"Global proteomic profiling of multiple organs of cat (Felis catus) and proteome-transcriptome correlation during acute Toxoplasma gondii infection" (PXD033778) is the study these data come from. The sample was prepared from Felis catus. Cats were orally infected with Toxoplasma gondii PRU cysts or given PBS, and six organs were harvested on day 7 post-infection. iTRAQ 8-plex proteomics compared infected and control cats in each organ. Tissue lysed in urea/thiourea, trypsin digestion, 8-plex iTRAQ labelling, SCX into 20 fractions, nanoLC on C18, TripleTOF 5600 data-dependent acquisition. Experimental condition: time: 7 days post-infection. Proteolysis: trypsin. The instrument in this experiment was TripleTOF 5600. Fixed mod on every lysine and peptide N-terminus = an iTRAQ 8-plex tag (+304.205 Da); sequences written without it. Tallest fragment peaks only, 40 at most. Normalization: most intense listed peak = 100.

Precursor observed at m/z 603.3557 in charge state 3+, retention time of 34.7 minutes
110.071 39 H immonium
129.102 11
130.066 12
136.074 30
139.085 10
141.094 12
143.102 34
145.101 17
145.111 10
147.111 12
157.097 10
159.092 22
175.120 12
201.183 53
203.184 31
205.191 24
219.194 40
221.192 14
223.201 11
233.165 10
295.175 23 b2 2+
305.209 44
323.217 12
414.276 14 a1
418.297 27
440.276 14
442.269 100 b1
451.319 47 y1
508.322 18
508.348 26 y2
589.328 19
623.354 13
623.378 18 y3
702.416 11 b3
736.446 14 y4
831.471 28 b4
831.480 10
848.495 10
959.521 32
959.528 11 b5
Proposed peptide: HFLEQLLDGK
Reliability: 0.99
Runners-up: none
Modifications: only the fixed ones
Formula: C69[13C]14H134N20[15N]2O22
Calculated monoisotopic mass: 1807.0453 Da
Taxon: Felis catus
Residues the ladder does not order: none